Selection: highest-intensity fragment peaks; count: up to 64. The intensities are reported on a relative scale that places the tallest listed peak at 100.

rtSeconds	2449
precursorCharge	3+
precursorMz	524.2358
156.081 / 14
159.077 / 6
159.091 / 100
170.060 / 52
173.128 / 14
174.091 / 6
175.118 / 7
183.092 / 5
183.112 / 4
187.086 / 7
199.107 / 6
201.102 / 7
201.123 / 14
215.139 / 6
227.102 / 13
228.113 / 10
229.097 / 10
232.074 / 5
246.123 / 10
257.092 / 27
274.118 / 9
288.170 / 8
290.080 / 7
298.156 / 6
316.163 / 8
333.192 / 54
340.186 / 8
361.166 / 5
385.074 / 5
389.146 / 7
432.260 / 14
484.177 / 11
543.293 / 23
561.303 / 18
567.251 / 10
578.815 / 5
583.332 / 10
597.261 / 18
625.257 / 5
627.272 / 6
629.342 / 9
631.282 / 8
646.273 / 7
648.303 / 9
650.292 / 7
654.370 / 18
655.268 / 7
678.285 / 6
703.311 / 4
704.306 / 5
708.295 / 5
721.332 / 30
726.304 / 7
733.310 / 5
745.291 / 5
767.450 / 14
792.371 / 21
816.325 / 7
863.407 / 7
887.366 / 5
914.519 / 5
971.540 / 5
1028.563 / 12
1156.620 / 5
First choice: WSPELAAAC(cam)EVWK and an aluminium ion in place of three protons (+23.958 Da), position not fixed by the fragments (fairly high)
Measured neutral mass: 1569.686 Da
Interpreted peaks:
Imm-W: 159.091
int(AC(cam)): 232.074
a2: 246.123
b2: 274.118
int(C(cam)E): 290.080
y2-NH3: 316.163
y2: 333.192
y5²⁺: 361.166
int(C(cam)EV): 389.146
y3: 432.260
y4-H2O: 543.293
y4: 561.303
y5-NH3: 704.306
b6: 708.295
y5: 721.332
y6: 792.371
y7: 863.407

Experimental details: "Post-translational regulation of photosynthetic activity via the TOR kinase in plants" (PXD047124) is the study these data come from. Material from Nicotiana benthamiana was analysed. Experimental condition: material: leaf; treatment: biotin labelling; time: 30 min; extract: streptavidin enrichment of biotinylated proteins. Digestion enzyme: trypsin. Acquisition details: instrument Q Exactive, fragmentation HCD.